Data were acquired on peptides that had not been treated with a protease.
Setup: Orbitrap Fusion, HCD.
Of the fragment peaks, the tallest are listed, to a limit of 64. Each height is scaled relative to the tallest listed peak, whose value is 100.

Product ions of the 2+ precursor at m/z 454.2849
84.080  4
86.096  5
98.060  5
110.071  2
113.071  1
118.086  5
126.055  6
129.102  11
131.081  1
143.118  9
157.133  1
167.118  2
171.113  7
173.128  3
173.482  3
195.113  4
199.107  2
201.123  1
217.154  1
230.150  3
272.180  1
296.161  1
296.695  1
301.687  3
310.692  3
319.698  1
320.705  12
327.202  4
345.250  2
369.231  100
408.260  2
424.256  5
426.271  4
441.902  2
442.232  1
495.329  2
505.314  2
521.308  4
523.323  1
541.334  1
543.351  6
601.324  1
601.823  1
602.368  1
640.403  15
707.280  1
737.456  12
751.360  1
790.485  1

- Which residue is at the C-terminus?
  That is valine (V).

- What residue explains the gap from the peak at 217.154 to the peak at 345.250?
  The spacing comes out at 128.096. That corresponds to lysine (K), residue mass 128.095.

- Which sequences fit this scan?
  AVPPPTKVV (confidence 99%)

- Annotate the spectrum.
  84.080 imm. K-NH3
118.086 y_1
143.118 a_2
167.118 int. PP-CO
171.113 b_2
195.113 int. PP
199.107 int. PT
217.154 y_2
230.150 int. TK
272.180 y_5++
296.161 int. PPT
320.705 y_6++
327.202 int. PTK
345.250 y_3
369.231 y_7++
424.256 int. PPTK
426.271 int. PTKV
521.308 int. PPPTK
523.323 int. PPTKV
543.351 y_5
640.403 y_6
737.456 y_7
790.485 b_8